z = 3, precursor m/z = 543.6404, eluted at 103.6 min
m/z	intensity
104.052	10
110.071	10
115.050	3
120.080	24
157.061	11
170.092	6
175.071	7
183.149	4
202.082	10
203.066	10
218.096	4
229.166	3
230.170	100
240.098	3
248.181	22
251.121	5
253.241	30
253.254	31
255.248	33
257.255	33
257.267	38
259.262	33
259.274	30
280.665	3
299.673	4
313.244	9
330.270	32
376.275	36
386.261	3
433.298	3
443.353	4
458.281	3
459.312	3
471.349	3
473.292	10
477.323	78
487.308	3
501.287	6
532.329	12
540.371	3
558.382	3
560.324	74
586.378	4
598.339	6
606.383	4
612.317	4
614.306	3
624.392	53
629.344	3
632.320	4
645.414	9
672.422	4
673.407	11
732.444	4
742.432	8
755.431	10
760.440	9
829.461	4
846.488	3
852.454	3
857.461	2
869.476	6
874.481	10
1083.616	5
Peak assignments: {"y1+": 376.275, "y2+": 477.323, "y3+": 624.392, "y4+": 755.431, "y5+": 869.476, "b2+": 203.066, "b3+": 560.324, "b3++": 280.665, "b4+": 673.407, "b5+": 760.440, "b6+": 874.481, "y2-H2O+": 459.312, "y3-H2O+": 606.383, "y5-NH3+": 852.454, "b5-H2O+": 742.432, "b6-NH3+": 857.461, "a2+": 175.071, "a3+": 532.329, "a4+": 645.414, "a5+": 732.444, "a6+": 846.488, "SN internal": 202.082, "K[+229.1629]L-CO internal": 443.353, "K[+229.1629]L internal": 471.349, "DK[+229.1629] internal": 473.292, "K[+229.1629]LS-H2O internal": 540.371, "K[+229.1629]LS internal": 558.382, "DK[+229.1629]L internal": 586.378, "K[+229.1629]LSN internal": 672.422, "Imm-M": 104.052, "Imm-F": 120.080, "tag ion": 230.170}
Possible sequences: {"SDK[+229.1629]LSNMFTK[+229.1629]": 0.99}
Modified residues: a TMT 6/10/11-plex tag on K3 and a TMT 6/10/11-plex tag on K10 | Monoisotopic mass: 1627.9009 Da | Precursor error: -1.0 ppm | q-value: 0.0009 | Residues whose order the peaks leave open: S1-D2

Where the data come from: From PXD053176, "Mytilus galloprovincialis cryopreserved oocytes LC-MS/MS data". Derived from Mytilus galloprovincialis. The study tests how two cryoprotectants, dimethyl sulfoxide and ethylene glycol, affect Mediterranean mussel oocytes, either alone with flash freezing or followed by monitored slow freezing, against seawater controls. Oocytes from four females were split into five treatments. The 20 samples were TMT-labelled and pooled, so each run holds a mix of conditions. Conditions of this sample: material: oocytes; multiplexed conditions: seawater control, DMSO 1.5 M, ethylene glycol 1.5 M, each cryoprotectant with flash freezing or monitored slow freezing; fraction: 6. The digest was prepared with trypsin. Data were collected on LTQ Orbitrap Elite.